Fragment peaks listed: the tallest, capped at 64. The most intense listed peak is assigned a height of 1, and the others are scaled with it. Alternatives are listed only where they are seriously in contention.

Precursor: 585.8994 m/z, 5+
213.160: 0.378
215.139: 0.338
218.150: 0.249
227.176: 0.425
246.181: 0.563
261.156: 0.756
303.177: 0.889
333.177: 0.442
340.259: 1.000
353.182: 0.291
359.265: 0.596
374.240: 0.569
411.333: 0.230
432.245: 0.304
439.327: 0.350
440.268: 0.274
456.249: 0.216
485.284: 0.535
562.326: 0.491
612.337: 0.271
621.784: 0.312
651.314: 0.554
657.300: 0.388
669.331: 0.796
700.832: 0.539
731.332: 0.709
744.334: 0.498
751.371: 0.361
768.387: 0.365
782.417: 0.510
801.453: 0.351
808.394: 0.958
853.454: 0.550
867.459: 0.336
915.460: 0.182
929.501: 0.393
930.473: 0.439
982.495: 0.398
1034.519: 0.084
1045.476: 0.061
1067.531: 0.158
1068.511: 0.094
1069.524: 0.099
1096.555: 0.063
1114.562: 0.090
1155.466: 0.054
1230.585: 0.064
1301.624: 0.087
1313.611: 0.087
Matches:
* KPKPDSDVTQTINTVAYHAKPESDQR (confidence 90%)
Formula: C125H201N37O44; Theoretical neutral mass: 2924.4628 Da; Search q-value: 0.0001; Measured neutral mass: 2924.461 Da
Matched peaks: y2 303.177; y11²⁺ 651.314; y6 731.332; y13²⁺ 751.371; b7 768.387; y14²⁺ 808.394; b8 867.459; y16²⁺ 915.460; y8 930.473; y9 1067.531; b10 1096.555; y10 1230.585; y11 1301.624

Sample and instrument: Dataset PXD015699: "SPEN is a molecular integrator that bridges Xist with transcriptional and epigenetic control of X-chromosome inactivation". The sample is from Mus musculus. Recorded for this sample: material: nuclear extract; extract: GFP-trap immunoprecipitate. Protein cleavage by trypsin. Instrument: Q Exactive HF-X, HCD.